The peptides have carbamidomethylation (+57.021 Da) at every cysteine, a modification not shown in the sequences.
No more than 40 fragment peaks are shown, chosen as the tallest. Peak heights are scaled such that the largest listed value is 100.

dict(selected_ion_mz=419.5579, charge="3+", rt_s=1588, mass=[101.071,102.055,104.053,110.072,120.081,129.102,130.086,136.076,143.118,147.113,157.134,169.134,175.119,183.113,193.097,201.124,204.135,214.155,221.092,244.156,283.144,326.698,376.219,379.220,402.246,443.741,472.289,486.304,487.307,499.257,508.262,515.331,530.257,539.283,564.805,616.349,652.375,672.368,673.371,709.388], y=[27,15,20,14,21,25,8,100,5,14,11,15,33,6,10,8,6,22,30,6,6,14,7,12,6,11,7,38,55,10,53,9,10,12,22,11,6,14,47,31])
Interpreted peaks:
y1 +R	175.119
y9++	508.262
y9-H2O++	499.257
a2	143.118
a3	214.155
Imm-Q	101.071
Ranked matches: {"VAAVQPSDNISR": 0.55, "QLETFRSTFK": 0.20}
The evidence is split between these peptides.
Observed mass: 1255.652 Da

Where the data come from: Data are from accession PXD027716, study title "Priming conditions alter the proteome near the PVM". Species sampled: Mus musculus. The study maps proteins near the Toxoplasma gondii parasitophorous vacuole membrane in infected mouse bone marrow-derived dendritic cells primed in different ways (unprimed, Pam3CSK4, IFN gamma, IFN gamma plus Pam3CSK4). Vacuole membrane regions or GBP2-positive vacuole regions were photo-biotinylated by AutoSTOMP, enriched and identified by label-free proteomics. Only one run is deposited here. Conditions of this sample: strain: T. gondii ME49 expressing GFP and luciferase; material: bone marrow-derived dendritic cells; treatment: Toxoplasma gondii infection; time: 2 h post-infection. Protein digestion was performed with trypsin. MS instrument: Q Exactive HF | fragmentation: HCD.